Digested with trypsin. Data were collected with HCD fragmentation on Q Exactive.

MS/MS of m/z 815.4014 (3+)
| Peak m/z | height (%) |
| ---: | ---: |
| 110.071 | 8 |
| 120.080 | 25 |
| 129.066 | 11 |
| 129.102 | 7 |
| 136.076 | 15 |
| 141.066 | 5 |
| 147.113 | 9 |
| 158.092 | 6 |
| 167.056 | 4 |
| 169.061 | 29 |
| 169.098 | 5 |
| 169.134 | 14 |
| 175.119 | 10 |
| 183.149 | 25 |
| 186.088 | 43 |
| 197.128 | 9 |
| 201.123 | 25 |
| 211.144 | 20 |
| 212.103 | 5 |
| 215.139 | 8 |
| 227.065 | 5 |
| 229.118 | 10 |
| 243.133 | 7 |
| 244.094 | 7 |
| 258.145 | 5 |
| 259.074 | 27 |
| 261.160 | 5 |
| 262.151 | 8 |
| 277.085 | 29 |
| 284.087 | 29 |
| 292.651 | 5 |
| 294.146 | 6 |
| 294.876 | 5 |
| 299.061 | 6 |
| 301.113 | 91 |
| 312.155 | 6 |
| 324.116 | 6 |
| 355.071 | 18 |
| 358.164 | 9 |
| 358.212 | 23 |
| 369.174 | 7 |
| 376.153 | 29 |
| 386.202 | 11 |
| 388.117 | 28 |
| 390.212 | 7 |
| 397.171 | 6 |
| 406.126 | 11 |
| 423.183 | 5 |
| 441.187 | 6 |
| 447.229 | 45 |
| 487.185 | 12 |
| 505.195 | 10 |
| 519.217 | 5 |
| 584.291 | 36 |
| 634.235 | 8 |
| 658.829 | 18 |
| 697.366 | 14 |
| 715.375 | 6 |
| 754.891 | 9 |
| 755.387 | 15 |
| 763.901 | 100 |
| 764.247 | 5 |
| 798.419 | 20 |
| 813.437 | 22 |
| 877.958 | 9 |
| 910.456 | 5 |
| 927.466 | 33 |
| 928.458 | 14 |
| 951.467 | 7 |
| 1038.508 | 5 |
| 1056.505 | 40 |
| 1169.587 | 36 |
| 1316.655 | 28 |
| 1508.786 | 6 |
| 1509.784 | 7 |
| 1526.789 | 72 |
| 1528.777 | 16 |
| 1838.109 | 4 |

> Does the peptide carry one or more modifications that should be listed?
Yes, as follows: oxidation on M6.

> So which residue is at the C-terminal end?
Arginine, R.

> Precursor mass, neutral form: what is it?
The expression (m/z − 1.00728) × 3 evaluates to 2443.182 Da.

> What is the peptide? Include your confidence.
GQDLEM(ox)EVPLFLEETLHGQSR - 99%

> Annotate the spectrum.
y1 at 175.119, y2 at 262.151, y3 at 390.212, y4 at 447.229, y5 at 584.291, y5 2+ at 292.651, y6 at 697.366, y7 at 798.419, y8 at 927.466, y9 at 1056.505, y10 at 1169.587, y11 at 1316.655, y11 2+ at 658.829, y12 2+ at 715.375, y13 at 1526.789, y13 2+ at 763.901, y14 2+ at 813.437, y15 2+ at 877.958, y16 2+ at 951.467, b2 at 186.088, b3 at 301.113, y9-H2O at 1038.508, y13-H2O at 1508.786, y13-NH3 at 1509.784, y13-H2O 2+ at 754.891, y13-NH3 2+ at 755.387, b2-NH3 at 169.061, b3-NH3 at 284.087, b4-NH3 at 397.171, a2 at 158.092, VP-CO internal at 169.134, PL-CO internal at 183.149, VP internal at 197.128, DL-CO internal at 201.123, PL internal at 211.144, TL internal at 215.139, DL internal at 229.118, LE internal at 243.133, QD internal at 244.094, EM(ox)-H2O internal at 259.074, LF internal at 261.160, EM(ox) internal at 277.085, PLF internal at 358.212, M(ox)EV internal at 376.153, EM(ox)E-H2O internal at 388.117, EM(ox)E internal at 406.126, DLEM(ox) internal at 505.195, Imm-H at 110.071, Imm-F at 120.080

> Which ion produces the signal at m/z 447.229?
The peak at m/z 447.229 belongs to y4, i.e. the last 4 residues (GQSR), charge 1+.

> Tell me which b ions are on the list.
b2 and b3.

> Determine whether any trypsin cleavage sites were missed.
Count: 0.

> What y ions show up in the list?
y1, y2, y3, y4, y5, y6, y7, y8, y9, y10, y11, y12, y13, y14, y15 and y16.